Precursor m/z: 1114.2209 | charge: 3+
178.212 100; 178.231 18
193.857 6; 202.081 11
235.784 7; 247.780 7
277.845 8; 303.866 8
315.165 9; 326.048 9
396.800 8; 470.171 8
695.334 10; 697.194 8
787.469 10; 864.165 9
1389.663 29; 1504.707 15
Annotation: y(7) at 787.469; y(12) at 1389.663; y(12)++ at 695.334; y(13) at 1504.707; b(2) at 202.081; b(3) at 315.165
Shortlist:
1. SNIVDMLYLK[GG]DLAFVDPEDC[Carbamidomethyl]TPLSTITR: 0.60
2. something unlisted: 0.40

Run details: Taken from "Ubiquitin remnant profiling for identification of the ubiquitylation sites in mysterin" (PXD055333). Sample: Homo sapiens. Sample conditions: strain: HEK293T; material: cells; genotype: mysterin RZ finger mutant (H4509A) overexpression; extract: K-ε-GG ubiquitin remnant peptide enrichment. Digestion: trypsin. For these measurements the instrument was Orbitrap Fusion Lumos and fragmentation was done by HCD.